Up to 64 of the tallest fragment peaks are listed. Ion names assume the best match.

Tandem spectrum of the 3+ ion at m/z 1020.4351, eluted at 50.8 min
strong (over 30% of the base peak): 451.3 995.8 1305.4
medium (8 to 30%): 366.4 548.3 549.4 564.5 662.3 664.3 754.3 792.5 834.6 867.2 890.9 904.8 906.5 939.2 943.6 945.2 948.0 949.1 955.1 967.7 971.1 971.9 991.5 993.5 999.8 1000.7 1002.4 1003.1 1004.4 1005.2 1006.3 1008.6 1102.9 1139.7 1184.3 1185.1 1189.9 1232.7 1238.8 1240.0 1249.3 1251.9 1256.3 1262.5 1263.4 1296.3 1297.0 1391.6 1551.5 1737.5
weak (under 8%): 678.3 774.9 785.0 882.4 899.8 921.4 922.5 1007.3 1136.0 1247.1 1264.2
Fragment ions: 1305.4 (b19 2+); 451.3 (y1); 1296.3 (b19-H2O 2+); 792.5 (y4); 1256.3 (y18 2+ or b19-H3PO4 2+); 904.8 (b12 2+); 1251.9 (y8); 1262.5 (b8); 1737.5 (b11); 1391.6 (b9); 664.3 (b3); 564.5 (y2); 949.1 (y13 2+); 1551.5 (b10); 1263.4 (b8 isotope); 899.8 (y12 2+); 921.4 (y5); 1247.1 (y18-H2O 2+); 678.3 (y3)
Candidate: [+304.2071]-EDDGDS[+79.9663]C[+57.0215]VEC[+57.0215]WANSEENNIK[+304.2071] (prob. 99%)
PTMs: a TMTpro tag on the N-terminus, phosphorylation on S6, carbamidomethylation on C7, carbamidomethylation on C10 and a TMTpro tag on K20
Molecular formula: C109[13C]14H190N29[15N]4O51PS2
Theoretical neutral mass: 3058.2819 Da
Precursor error: +0.5 ppm
Explained intensity: 37%
Cleavages seen: 12 of 19
Taxon: Mus musculus
Observed mass: 3058.283 Da

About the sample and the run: The origin of the sample is Mus musculus. Conditions of this sample: strain: Collaborative Cross strains (mixed in multiplex); material: kidney; treatment: fasted 6 hours; extract: Fe-NTA phosphopeptide enrichment; multiplexed samples: male and female mice of 58 Collaborative Cross strains plus pooled reference. Protease for the digest: Lys-C. Frag. method: CID. MS2 resolution: low (0.5 m/z tolerance).